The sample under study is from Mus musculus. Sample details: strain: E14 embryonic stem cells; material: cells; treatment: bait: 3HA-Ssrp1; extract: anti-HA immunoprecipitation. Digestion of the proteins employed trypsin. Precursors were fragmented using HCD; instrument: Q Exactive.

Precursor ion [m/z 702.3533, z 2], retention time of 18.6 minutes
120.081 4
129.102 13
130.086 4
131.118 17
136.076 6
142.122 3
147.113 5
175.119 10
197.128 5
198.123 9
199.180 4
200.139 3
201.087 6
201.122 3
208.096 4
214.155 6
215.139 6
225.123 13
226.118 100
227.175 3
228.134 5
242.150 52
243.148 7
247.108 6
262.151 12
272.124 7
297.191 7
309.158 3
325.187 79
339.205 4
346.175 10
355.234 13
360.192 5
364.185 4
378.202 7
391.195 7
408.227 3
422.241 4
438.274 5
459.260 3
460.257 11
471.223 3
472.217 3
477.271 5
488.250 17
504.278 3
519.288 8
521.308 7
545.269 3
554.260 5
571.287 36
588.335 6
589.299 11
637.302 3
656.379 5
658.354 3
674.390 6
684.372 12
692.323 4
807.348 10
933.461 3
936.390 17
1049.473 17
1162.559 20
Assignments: 175.12 [y1 +R]; 262.15 [y2 +S]; 391.20 [y3 +E]; 692.32 [y5 +DK[Carboxymethyl]]; 807.35 [y6 +D]; 936.39 [y7 +E]; 1049.47 [y8 +L]; 1162.56 [y9 +L]; 242.15 [b2 +LQ]; 355.23 [b3 +L]; 637.30 [y10-NH3²⁺]; 225.12 [b2-NH3]; 214.16 [a2]
Call: LQLLEDDK[Carboxymethyl]ESR
P(correct): 0.35
Other candidates: something else 0.65
Neutral mass: 1402.692 Da